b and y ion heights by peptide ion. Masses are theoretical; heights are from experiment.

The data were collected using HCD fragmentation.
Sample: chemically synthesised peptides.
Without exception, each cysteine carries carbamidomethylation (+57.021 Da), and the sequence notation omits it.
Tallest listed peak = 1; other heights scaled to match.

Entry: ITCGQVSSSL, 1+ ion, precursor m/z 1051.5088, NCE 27
492.2664 / 0.11 <y5>
560.2497 / 0.61 <b5>
659.3181 / 1.00 <b6>
746.3502 / 0.32 <b7>
833.3822 / 0.17 <b8>
837.3771 / 0.20 <y8>
938.4247 / 0.14 <y9>

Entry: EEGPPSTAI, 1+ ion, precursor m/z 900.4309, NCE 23
413.1667 / 0.04 <b4>
488.2715 / 0.11 <y5>
510.2195 / 0.03 <b5>
585.3243 / 0.85 <y6>
597.2515 / 0.18 <b6>
642.3457 / 1.00 <y7>
698.2991 / 0.51 <b7>
769.3363 / 0.73 <b8>
771.3883 / 0.03 <y8>

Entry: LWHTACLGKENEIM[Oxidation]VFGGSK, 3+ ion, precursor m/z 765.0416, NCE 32
147.1128 / 0.35 <y1>
234.1448 / 0.23 <y2>
291.1663 / 0.25 <y3>
300.1707 / 0.34 <b2>
348.1878 / 0.77 <y4>
427.7257 / 0.06 <y8(2+)>
437.2296 / 1.00 <b3>
495.2562 / 0.88 <y5>
538.2772 / 0.19 <b4>
594.3246 / 0.46 <y6>
598.7977 / 0.07 <b10(2+)>
609.3143 / 0.12 <b5>
655.8192 / 0.07 <b11(2+)>
677.8372 / 0.15 <y12(2+)>
706.3480 / 0.31 <y13(2+)>
720.3405 / 0.21 <b12(2+)>
741.3600 / 0.65 <y7>
762.8900 / 0.06 <y14(2+)>
769.3450 / 0.23 <b6>
776.8824 / 0.08 <b13(2+)>
842.9053 / 0.20 <y15(2+)>
850.4001 / 0.05 <b14(2+)>
854.4440 / 0.40 <y8>
878.4238 / 0.35 <y16(2+)>
882.4291 / 0.17 <b7>
899.9344 / 0.13 <b15(2+)>
928.9477 / 0.69 <y17(2+)>
939.4506 / 0.20 <b8>
983.4866 / 0.19 <y9>
997.4772 / 0.61 <y18(2+)>
1097.5295 / 0.30 <y10>
1226.5721 / 0.32 <y11>
1411.6886 / 0.15 <y13>

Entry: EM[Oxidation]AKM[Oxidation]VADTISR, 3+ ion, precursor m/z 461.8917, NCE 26
175.1190 / 0.05 <y1>
188.1212 / 0.01 <y3(2+)>
238.6450 / 0.04 <y4(2+)>
262.1510 / 0.18 <y2>
277.0853 / 0.03 <b2>
296.1585 / 0.01 <y5(2+)>
312.1300 / 0.01 <b5(2+)>
361.6642 / 0.03 <b6(2+)>
375.2350 / 0.21 <y3>
397.1828 / 0.02 <b7(2+)>
476.2173 / 0.03 <b4>
476.2827 / 0.37 <y4>
505.2201 / 0.01 <b9(2+)>
518.7764 / 0.04 <y9(2+)>
554.2950 / 0.13 <y10(2+)>
591.3097 / 1.00 <y5>
623.2527 / 0.04 <b5>
627.8127 / 0.03 <y11(2+)>
662.3468 / 0.26 <y6>
722.3212 / 0.04 <b6>
761.4152 / 0.04 <y7>
908.4506 / 0.02 <y8>

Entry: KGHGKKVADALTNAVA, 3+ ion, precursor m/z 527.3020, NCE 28
186.1237 / 0.01 <b2>
189.1234 / 0.06 <y2>
260.1605 / 0.01 <y3>
318.7007 / 0.01 <b6(2+)>
323.1826 / 0.01 <b3>
380.2041 / 0.01 <b4>
403.7534 / 0.01 <b8(2+)>
461.2669 / 0.01 <b9(2+)>
496.7854 / 0.01 <b10(2+)>
508.2990 / 0.01 <b5>
553.3275 / 0.03 <b11(2+)>
603.8513 / 0.05 <b12(2+)>
629.3617 / 0.01 <y13(2+)>
660.8727 / 0.35 <b13(2+)>
696.3913 / 1.00 <b14(2+)>
735.4624 / 0.01 <b7>
745.9255 / 0.05 <b15(2+)>
921.5265 / 0.01 <b9>
992.5636 / 0.01 <b10>
1105.6477 / 0.01 <b11>
1206.6953 / 0.01 <b12>

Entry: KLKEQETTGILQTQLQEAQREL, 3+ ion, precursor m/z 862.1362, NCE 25
417.2456 / 0.17 <y3>
545.3042 / 0.13 <y4>
564.8166 / 0.25 <b10(2+)>
616.3413 / 0.36 <y5>
621.3586 / 0.17 <b11(2+)>
685.3879 / 0.31 <b12(2+)>
735.9117 / 0.17 <b13(2+)>
745.3839 / 0.37 <y6>
799.9410 / 0.26 <b14(2+)>
856.4831 / 1.00 <b15(2+)>
873.4424 / 0.60 <y7>
920.5124 / 0.19 <b16(2+)>
985.0337 / 0.14 <b17(2+)>
986.5266 / 0.41 <y8>
1020.5522 / 0.16 <b18(2+)>
1084.5815 / 0.11 <b19(2+)>
1114.5851 / 0.22 <y9>
1128.6259 / 0.22 <b10>
1215.6328 / 0.20 <y10>
1369.7686 / 0.09 <b12>

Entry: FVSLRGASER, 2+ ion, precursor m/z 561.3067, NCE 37
175.1190 / 1.00 <y1>
247.1441 / 0.38 <b2>
304.1616 / 0.04 <y2>
334.1761 / 0.18 <b3>
338.1803 / 0.04 <y6(2+)>
391.1936 / 0.05 <y3>
394.7223 / 0.07 <y7(2+)>
438.2383 / 0.12 <y8(2+)>
462.2307 / 0.05 <y4>
487.7725 / 0.06 <y9(2+)>
519.2521 / 0.54 <y5>
603.3613 / 0.10 <b5>
660.3828 / 0.01 <b6>
675.3533 / 0.01 <y6>
731.4199 / 0.04 <b7>
788.4373 / 0.01 <y7>
818.4519 / 0.09 <b8>
875.4694 / 0.04 <y8>
947.4945 / 0.30 <b9>

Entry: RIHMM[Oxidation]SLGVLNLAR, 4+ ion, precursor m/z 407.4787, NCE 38
175.1190 / 1.00 <y1>
204.1293 / 0.05 <b3(2+)>
246.1561 / 0.35 <y2>
269.6496 / 0.17 <b4(2+)>
343.1673 / 0.48 <b5(2+)>
359.2401 / 0.31 <y3>
386.6833 / 0.62 <b6(2+)>
407.2514 / 0.64 <b3>
471.7361 / 0.20 <b8(2+)>
473.2831 / 0.64 <y4>
538.2919 / 0.19 <b4>
586.3671 / 0.14 <y5>
772.3593 / 0.10 <b6>
942.4648 / 0.21 <b8>

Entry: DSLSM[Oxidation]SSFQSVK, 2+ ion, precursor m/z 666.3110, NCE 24
147.1128 / 0.17 <y1>
203.0663 / 0.13 <b2>
246.1812 / 0.05 <y2>
316.1503 / 0.13 <b3>
333.2133 / 0.22 <y3>
403.1823 / 0.15 <b4>
461.2718 / 0.10 <y4>
465.2235 / 0.07 <y8(2+)>
508.7395 / 0.26 <y9(2+)>
550.2177 / 0.06 <b5>
565.2816 / 0.40 <y10(2+)>
608.3402 / 0.10 <y5>
608.7975 / 0.05 <y11(2+)>
637.2498 / 0.04 <b6>
695.3723 / 0.22 <y6>
782.4043 / 0.54 <y7>
929.4397 / 0.46 <y8>
999.4088 / 0.08 <b9>
1016.4717 / 1.00 <y9>
1129.5558 / 0.05 <y10>
1185.5093 / 0.02 <b11>

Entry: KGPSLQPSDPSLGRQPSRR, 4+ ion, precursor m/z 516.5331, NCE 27
175.1190 / 0.04 <y1>
186.1237 / 0.01 <b2>
242.1499 / 0.01 <b5(2+)>
306.1792 / 0.04 <b6(2+)>
354.7056 / 0.01 <b7(2+)>
370.2085 / 0.03 <b4>
385.2231 / 1.00 <y10(3+)>
398.2216 / 0.02 <b8(2+)>
423.5655 / 0.04 <y11(3+)>
428.7466 / 0.03 <y7(2+)>
455.7351 / 0.01 <b9(2+)>
483.2926 / 0.10 <b5>
484.9271 / 0.20 <y13(3+)>
504.2614 / 0.01 <b10(2+)>
516.9425 / 0.18 <b15(3+)>
527.6132 / 0.01 <y14(3+)>
528.8047 / 0.06 <y9(2+)>
549.2934 / 0.01 <b16(3+)>
577.3311 / 0.48 <y10(2+)>
594.3186 / 0.04 <y16(3+)>
611.3511 / 0.18 <b6>
626.6696 / 0.04 <y17(3+)>
630.3378 / 0.01 <b18(3+)>
634.8445 / 0.11 <y11(2+)>
645.6767 / 0.07 <y18(3+)>
678.3605 / 0.05 <y12(2+)>
726.8870 / 0.27 <y13(2+)>
790.9162 / 0.01 <y14(2+)>
795.4359 / 0.01 <b8>
910.4629 / 0.19 <b9>

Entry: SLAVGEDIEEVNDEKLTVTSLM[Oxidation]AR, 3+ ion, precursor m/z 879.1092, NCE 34
175.1190 / 0.24 <y1>
201.1234 / 1.00 <b2>
272.1605 / 0.81 <b3>
297.1574 / 0.04 <y5(2+)>
371.2289 / 0.07 <b4>
393.1915 / 0.04 <y3>
593.3076 / 0.08 <y5>
694.3552 / 0.21 <y6>
793.4236 / 0.10 <y7>
796.9193 / 0.06 <y14(2+)>
861.4406 / 0.11 <y15(2+)>
894.4713 / 0.27 <y8>
925.9619 / 0.05 <y16(2+)>
982.5039 / 0.07 <y17(2+)>
1007.5554 / 0.15 <y9>
1040.0173 / 0.05 <y18(2+)>
1133.0494 / 0.06 <y20(2+)>
1135.6504 / 0.06 <y10>
1264.6930 / 0.08 <y11>
1493.7628 / 0.11 <y13>

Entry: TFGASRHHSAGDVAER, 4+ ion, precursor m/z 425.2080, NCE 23
175.1190 / 0.03 <y1>
188.1030 / 0.04 <y3(2+)>
237.6372 / 0.02 <y4(2+)>
249.1234 / 0.08 <b2>
304.1616 / 0.11 <y2>
306.1448 / 0.01 <b3>
323.6614 / 0.03 <y6(2+)>
327.8265 / 0.01 <b9(3+)>
351.5055 / 0.02 <b10(3+)>
375.1987 / 0.28 <y3>
402.6960 / 0.03 <y8(2+)>
408.8550 / 0.07 <b12(3+)>
441.2167 / 0.01 <y12(3+)>
447.7201 / 0.02 <b8(2+)>
464.8958 / 0.01 <y13(3+)>
471.2254 / 0.03 <y9(2+)>
474.2671 / 0.04 <y4>
483.9029 / 1.00 <y14(3+)>
491.2361 / 0.01 <b9(2+)>
532.9257 / 0.41 <y15(3+)>
555.2654 / 0.02 <b11(2+)>
589.2940 / 0.02 <y5>
612.7789 / 0.41 <b12(2+)>
646.3155 / 0.06 <y6>
661.3214 / 0.01 <y12(2+)>
662.3130 / 0.11 <b13(2+)>
717.3526 / 0.03 <y7>
804.3846 / 0.01 <y8>

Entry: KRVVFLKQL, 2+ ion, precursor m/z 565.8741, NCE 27
132.1019 / 0.15 <y1>
260.1605 / 0.26 <y2>
285.2033 / 0.03 <b2>
388.2554 / 0.08 <y3>
436.2975 / 0.27 <b7(2+)>
483.3402 / 0.05 <b4>
500.3268 / 1.00 <b8(2+)>
501.3395 / 0.03 <y4>
630.4086 / 0.09 <b5>
743.4927 / 0.24 <b6>
871.5876 / 0.82 <b7>

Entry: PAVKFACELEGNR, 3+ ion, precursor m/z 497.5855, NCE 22
169.0972 / 0.32 <b2>
175.1190 / 0.07 <y1>
238.1166 / 0.03 <y4(2+)>
268.1656 / 0.07 <b3>
272.1681 / 0.04 <b5(2+)>
294.6586 / 0.12 <y5(2+)>
307.6867 / 0.03 <b6(2+)>
346.1833 / 0.56 <y3>
387.7020 / 0.21 <b7(2+)>
439.1953 / 0.09 <y7(2+)>
452.2233 / 0.66 <b8(2+)>
475.2259 / 1.00 <y4>
508.7653 / 0.51 <b9(2+)>
573.2866 / 0.22 <b10(2+)>
588.3100 / 0.52 <y5>
612.2955 / 0.19 <y10(2+)>
614.3661 / 0.06 <b6>
661.8297 / 0.80 <y11(2+)>
697.3483 / 0.75 <y12(2+)>
717.3526 / 0.22 <y6>
774.3967 / 0.04 <b7>
877.3832 / 0.05 <y7>
903.4393 / 0.17 <b8>
1095.4888 / 0.05 <y9>